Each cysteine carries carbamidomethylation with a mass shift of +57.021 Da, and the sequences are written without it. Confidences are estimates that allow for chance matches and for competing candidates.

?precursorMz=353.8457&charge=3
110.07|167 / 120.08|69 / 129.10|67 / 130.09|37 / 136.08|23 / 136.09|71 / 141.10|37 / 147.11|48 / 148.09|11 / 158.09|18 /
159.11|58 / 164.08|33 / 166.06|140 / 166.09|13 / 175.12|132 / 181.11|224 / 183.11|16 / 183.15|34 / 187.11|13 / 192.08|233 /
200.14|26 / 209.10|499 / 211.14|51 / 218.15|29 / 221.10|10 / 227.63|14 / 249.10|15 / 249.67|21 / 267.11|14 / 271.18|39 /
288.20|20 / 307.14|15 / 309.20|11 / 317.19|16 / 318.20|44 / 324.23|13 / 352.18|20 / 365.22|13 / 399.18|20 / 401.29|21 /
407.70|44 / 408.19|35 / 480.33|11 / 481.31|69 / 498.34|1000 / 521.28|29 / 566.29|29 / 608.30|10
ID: NIEHSNFAK - 80%
Precursor neutral mass: 1058.515 Da
Labelled peaks: 110.07 = immonium H; 120.08 = immonium F; 129.10 = y1-18; 130.09 = y1-17; 147.11 = y1; 183.11 = y3^2; 200.14 = a2; 218.15 = y2; 352.18 = y6^2; 365.22 = y3; 407.70 = y7-18^2; 408.19 = y7-17^2; 566.29 = y5

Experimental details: Proteolysis: trypsin. Instrument: Orbitrap Exploris 480 (fragmentation by HCD).